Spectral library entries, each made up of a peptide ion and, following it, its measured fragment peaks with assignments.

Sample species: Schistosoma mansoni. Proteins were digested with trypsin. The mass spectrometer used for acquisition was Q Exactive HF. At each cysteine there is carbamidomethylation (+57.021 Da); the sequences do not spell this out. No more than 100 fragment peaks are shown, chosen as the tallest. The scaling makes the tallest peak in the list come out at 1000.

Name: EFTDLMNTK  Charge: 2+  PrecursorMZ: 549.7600
84.045 / 183 immonium E-H2O
84.081 / 174 immonium K-NH3
86.097 / 406 immonium L/I
88.964 / 17
99.739 / 37
101.071 / 28
102.055 / 146 a1
110.071 / 44
112.593 / 22
120.081 / 969 immonium F
128.108 / 25
129.065 / 26
129.102 / 181 y1-H2O
130.086 / 128 y1-NH3
136.075 / 43
143.081 / 17
147.113 / 174 y1
152.807 / 17
153.066 / 29
163.631 / 18
171.076 / 87
175.119 / 76
186.091 / 138
188.103 / 47 int NT-CO
189.087 / 54 int TD-CO
200.171 / 17
201.123 / 54 int DL-CO
203.118 / 32
204.101 / 28
207.112 / 78
212.139 / 28
216.097 / 107 int NT
217.081 / 178 int TD
221.129 / 27
229.118 / 45 int DL
230.149 / 96 y2-H2O
231.112 / 871
233.106 / 25
245.131 / 24 int LM
245.373 / 18
246.090 / 112 int MN
248.160 / 425 y2
249.123 / 1000 a2
259.108 / 321 b2-H2O
271.177 / 24
277.118 / 127 b2
286.122 / 43
288.203 / 23
314.150 / 88
316.078 / 28
317.182 / 35
327.167 / 29
330.165 / 121 int TDL
330.600 / 21
339.149 / 24
342.145 / 49
344.192 / 88 y3-H2O
345.176 / 235 y3-NH3
347.138 / 91 int MNT
358.166 / 21
360.155 / 206 b3-H2O
362.202 / 554 y3
382.161 / 25
385.160 / 25
385.187 / 151
396.116 / 190
403.048 / 25
405.659 / 24
411.166 / 207
416.260 / 25
429.178 / 109
457.171 / 438
460.225 / 53 int LMNT
475.182 / 141 b4-H2O
475.233 / 91 y4-H2O
476.217 / 53 y4-NH3
487.298 / 139
493.243 / 861 y4
524.252 / 31
542.261 / 56
558.323 / 31
570.254 / 39
575.253 / 52
588.316 / 65 y5-H2O
606.327 / 927 y5
634.367 / 241
652.936 / 31
659.159 / 43
694.299 / 35
703.342 / 61 y6-H2O
704.331 / 50 y6-NH3
717.340 / 52
721.354 / 627 y6
743.690 / 36
763.411 / 199
804.390 / 39 y7-H2O
822.402 / 953 y7
826.559 / 43
864.457 / 193
951.481 / 80
ID confidence: confident, 99%

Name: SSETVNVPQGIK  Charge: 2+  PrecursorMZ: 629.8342
97.057 / 11
99.734 / 15
102.055 / 153 immonium E
110.071 / 11
112.591 / 14
129.065 / 25
129.102 / 84 y1-H2O
130.086 / 46 y1-NH3
136.075 / 19
140.070 / 14
143.118 / 21
147.056 / 11
147.076 / 90 a2
147.112 / 65 y1
157.061 / 83 b2-H2O
170.553 / 10
173.128 / 50 int TV-CO
175.071 / 83 b2
175.118 / 36
183.112 / 15 int TV-H2O
183.149 / 11
185.092 / 19
199.071 / 42 int SE-H2O
201.122 / 23 int TV
213.087 / 79 int ET-H2O
214.118 / 32 int VN
217.082 / 24 int SE
226.118 / 53 int PQ
231.097 / 25 int ET
255.144 / 10
256.801 / 11
266.151 / 12
278.895 / 10
283.140 / 48 int PQG
286.102 / 88 b3-H2O
300.118 / 41 int SET-H2O
303.362 / 10
304.113 / 37 b3
306.911 / 10
312.156 / 16
315.165 / 18 int TVN
317.217 / 88 y3
318.129 / 24 int SET
343.822 / 11
368.228 / 68
369.141 / 42
376.233 / 14
381.536 / 14
387.150 / 136 b4-H2O
392.781 / 15
396.223 / 113 int PQGI
399.253 / 101
405.161 / 52 b4
414.234 / 17 int TVNV
426.197 / 25
428.251 / 30 y4-NH3
445.276 / 21 y4
486.219 / 42 b5-H2O
507.293 / 18
524.319 / 18
525.304 / 22 y5-NH3
531.288 / 17
542.328 / 1000 y5
600.266 / 19 b6-H2O
641.396 / 118 y6
702.379 / 29
738.412 / 59 y7-NH3
755.439 / 432 y7
796.366 / 21
830.400 / 19
854.508 / 269 y8
955.556 / 215 y9
1014.895 / 25
1058.661 / 22
1083.181 / 26
ID confidence: confident, 99%

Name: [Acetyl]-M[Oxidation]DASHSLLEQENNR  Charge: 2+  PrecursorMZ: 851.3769
128.115 / 26
131.439 / 18
138.434 / 17
147.069 / 24
151.909 / 17
171.711 / 19
175.119 / 54 y1
190.053 / 118 b1
197.103 / 24 int SH-CO
198.285 / 184
203.716 / 21
225.098 / 51 int SH
246.182 / 20
274.187 / 39
305.080 / 138 b2
312.119 / 57 b3-CH4SO
346.942 / 26
383.166 / 27 int ASHS
399.621 / 81
399.653 / 120
399.698 / 69
403.205 / 58 y3
415.373 / 25
417.834 / 25
436.685 / 28
441.290 / 26
482.128 / 32
508.214 / 37
534.601 / 29
536.211 / 35 b5-CH4SO
600.210 / 32 b5
623.242 / 69 b6-CH4SO
660.302 / 235 y5
687.240 / 57 b6
699.312 / 35
771.348 / 34
782.302 / 39
789.347 / 317 y6
800.325 / 35 b7
902.428 / 274 y7
903.448 / 41
1015.511 / 613 y8
1102.548 / 1000 y9
1222.595 / 41
1239.607 / 285 y10
1314.979 / 53
1326.017 / 47
1326.632 / 189 y11
1398.676 / 60
1598.378 / 70
1598.601 / 342
1598.907 / 99
ID confidence: confident, 99%